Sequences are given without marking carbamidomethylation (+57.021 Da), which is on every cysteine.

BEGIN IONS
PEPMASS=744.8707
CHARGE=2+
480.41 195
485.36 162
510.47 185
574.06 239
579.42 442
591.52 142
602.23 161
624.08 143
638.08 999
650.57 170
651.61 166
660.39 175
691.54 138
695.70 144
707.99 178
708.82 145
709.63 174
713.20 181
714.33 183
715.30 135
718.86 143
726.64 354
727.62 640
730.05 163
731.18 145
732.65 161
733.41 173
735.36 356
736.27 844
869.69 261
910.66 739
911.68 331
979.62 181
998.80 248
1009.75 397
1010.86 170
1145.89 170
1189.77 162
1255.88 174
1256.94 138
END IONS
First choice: VDAGHVGVEDYISK
Match probability: 0.99
Modified residues: none
Formula: C65H101N17O23
Calculated mass: 1487.7256 Da
Mass error: +0.8 ppm
Matched intensity: 50%
Backbone bonds with an ion: 7 of 13
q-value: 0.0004
Marked peaks:
480.41  b5
510.47  y4
574.06  y10^2
579.42  b6
638.08  y12^2
695.70  y13^2
736.27  parent-H2O^2
910.66  y8
911.68  y8 iso1
979.62  b10
1009.75  y9
1010.86  y9 iso1
1255.88  b12
1256.94  b12 iso1

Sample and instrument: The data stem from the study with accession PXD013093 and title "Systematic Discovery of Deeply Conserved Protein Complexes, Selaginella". The material is from Selaginella moellendorffii. The digestion used trypsin. MS/MS acquired on Orbitrap Fusion Lumos. Fragment tolerance: 0.5 m/z.